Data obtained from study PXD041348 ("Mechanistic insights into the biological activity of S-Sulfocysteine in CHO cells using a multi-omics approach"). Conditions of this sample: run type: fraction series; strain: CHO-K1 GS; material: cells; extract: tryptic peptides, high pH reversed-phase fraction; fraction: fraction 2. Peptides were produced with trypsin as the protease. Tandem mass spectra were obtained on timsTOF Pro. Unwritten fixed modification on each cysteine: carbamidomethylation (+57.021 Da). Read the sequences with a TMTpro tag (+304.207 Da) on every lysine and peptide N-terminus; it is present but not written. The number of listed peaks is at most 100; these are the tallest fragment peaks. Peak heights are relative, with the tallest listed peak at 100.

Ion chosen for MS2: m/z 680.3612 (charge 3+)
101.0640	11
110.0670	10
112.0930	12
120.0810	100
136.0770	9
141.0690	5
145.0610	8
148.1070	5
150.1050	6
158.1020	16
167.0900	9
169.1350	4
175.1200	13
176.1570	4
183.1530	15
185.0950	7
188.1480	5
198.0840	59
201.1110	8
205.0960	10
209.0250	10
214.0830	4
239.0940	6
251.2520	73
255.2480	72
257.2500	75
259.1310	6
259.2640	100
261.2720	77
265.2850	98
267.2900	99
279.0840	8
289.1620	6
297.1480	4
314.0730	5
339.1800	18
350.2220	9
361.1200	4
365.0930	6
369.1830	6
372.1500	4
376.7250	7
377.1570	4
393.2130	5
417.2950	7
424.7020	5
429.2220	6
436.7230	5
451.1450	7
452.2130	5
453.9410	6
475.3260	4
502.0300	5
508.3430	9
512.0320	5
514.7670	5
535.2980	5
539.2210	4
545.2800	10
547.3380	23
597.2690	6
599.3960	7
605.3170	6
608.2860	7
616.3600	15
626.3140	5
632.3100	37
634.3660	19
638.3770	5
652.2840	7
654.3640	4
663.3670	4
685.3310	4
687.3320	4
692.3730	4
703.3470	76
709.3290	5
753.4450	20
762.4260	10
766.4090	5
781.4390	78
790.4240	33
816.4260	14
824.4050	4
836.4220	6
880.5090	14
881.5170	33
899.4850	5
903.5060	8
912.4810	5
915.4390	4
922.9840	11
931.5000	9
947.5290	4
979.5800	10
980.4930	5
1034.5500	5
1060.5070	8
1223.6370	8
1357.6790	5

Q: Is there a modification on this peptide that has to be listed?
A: No, none.

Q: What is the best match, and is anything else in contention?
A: IESFVVEDIASGAQNR
Confidence in the match: 0.99

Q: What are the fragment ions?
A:
- y1, 175.1200
- y2, 289.1620
- y5, 545.2800
- y6, 632.3100
- y7, 703.3470
- y8, 816.4260
- y10, 1060.5070
- b2, 547.3380
- b3, 634.3660
- b4, 781.4390
- b5, 880.5090
- b6, 979.5800
- b8, 1223.6370
- y7-H2O, 685.3310
- b3-H2O, 616.3600
- a4, 753.4450
- F immonium, 120.0810

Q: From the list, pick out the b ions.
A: b2, b3, b4, b5, b6 and b8.

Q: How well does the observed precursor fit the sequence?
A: Theoretical m/z 680.3625; mass error -1.9 ppm.

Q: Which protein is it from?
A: Antiviral innate immune response receptor RIG-I (H671_2g6034, A0A061IKY7), residues 895 to 910; it is shared, with other genes numbering 2.